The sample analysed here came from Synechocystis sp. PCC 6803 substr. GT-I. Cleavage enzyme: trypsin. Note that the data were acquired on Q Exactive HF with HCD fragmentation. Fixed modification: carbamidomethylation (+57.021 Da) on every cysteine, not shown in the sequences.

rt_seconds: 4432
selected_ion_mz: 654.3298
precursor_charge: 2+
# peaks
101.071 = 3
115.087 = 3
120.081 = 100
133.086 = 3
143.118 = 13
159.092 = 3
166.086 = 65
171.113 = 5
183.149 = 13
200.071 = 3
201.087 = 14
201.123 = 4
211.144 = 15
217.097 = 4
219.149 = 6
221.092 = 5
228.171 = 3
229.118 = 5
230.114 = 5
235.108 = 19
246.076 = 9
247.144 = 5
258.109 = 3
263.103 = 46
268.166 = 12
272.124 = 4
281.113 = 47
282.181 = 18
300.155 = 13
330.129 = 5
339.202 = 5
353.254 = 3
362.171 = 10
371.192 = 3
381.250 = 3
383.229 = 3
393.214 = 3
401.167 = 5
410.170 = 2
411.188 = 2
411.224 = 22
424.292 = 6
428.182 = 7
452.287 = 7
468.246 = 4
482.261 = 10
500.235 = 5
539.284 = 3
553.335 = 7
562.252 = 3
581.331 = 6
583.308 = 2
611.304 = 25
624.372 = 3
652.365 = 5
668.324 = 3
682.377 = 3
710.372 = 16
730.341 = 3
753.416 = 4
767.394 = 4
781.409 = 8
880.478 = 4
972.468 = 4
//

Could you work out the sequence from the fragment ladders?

The precursor appears at m/z 654.3298 with charge 2+; its neutral mass is 1306.645 Da.

Here is the y series, read from the C-terminus and starting from water plus a proton (19.018):
y1 166.086: +147.068 = F
y2 281.113: +115.027 = D
y3 428.182: +147.069 = F
The last y ion falls 879.47 short of MH+, which corresponds to unidentified residues

b series, reading in from the N-terminus, initial value a proton (1.007):
b2 171.113: +170.106 = a gap that could be A + V, or G + L/I
b3 268.166: +97.053 = P
b4 381.250: +113.084 = L/I
b5 452.287: +71.037 = A
b6 581.331: +129.044 = E
b7 652.365: +71.034 = A
b8 781.409: +129.044 = E
b9 880.478: +99.069 = V
Subtract the last b ion from the whole peptide (MH+, less water): 409.16 = unidentified residues

So far the sequence reads <gap 170.106>PLAEAEVFDF, with masses in place of the unread parts. I and L are not distinguished.

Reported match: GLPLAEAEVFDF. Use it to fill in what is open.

GL weighs 170.106, for the gap of 170.106.
Its calculated mass is 1306.645 Da, and the precursor gives 1306.645.

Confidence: 99%
Peak assignments: imm. F = 120.081 | a2 = 143.118 | y1 = 166.086 | b2 = 171.113 | int(LP-CO) = 183.149 | int(AE) = 201.087 | int(EV-CO) = 201.123 | int(LP) = 211.144 | int(VF-CO) = 219.149 | int(EV) = 229.118 | int(VF) = 247.144 | y2-H2O = 263.103 | b3 = 268.166 | int(AEA) = 272.124 | y2 = 281.113 | int(PLA) = 282.181 | int(AEV) = 300.155 | int(EAE) = 330.129 | a4 = 353.254 | int(VFD) = 362.171 | b4 = 381.250 | int(AEAE) = 401.167 | y3-H2O = 410.170 | int(PLAE) = 411.224 | a5 = 424.292 | y3 = 428.182 | b5 = 452.287 | int(PLAEA) = 482.261 | a6 = 553.335 | b6 = 581.331 | int(PLAEAE) = 611.304 | a7 = 624.372 | b7 = 652.365 | a8 = 753.416 | b8 = 781.409 | b9 = 880.478